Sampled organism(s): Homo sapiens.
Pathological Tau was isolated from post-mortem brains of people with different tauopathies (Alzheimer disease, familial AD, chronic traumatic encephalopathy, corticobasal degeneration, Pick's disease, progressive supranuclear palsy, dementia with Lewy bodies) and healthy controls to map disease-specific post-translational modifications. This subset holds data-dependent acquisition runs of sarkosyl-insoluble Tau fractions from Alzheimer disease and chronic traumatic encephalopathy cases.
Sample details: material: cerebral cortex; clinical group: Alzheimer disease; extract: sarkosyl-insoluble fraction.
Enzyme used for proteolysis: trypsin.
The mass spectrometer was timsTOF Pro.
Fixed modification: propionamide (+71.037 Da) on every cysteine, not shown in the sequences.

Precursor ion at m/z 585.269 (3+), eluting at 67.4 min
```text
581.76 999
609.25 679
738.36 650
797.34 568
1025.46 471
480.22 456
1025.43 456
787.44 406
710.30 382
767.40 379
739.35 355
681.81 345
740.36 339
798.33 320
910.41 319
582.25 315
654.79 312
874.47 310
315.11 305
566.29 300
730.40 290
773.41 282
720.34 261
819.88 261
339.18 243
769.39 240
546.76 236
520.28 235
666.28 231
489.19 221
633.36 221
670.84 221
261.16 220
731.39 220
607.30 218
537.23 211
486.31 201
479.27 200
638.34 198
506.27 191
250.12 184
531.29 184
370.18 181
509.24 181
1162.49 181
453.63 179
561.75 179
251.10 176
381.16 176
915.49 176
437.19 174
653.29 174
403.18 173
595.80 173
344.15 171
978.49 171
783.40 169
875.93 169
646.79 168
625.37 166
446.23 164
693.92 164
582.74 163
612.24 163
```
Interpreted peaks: y3 +MCR = 480.22 | y4 +E = 609.25 | y5 +T = 710.30 | y6 +S = 797.34 | y7 +I = 910.41 | y8 +D = 1025.43 | y9 +H = 1162.49 | y9++ = 581.76 | y11++ +SL = 681.81 | y12++ +L = 738.36 | y13++ +Y = 819.88 | a2 = 251.10
What it could be:
1) DYLSLHDISTEMCR, 99%
Formula: C73H116N20O26S2
Bond coverage: 10 of 13
Source protein: E3 ubiquitin-protein ligase rififylin (RFFL, Q8WZ73)
Residues: 111-124
Protein's organism: Homo sapiens
Measured neutral mass: 1752.785 Da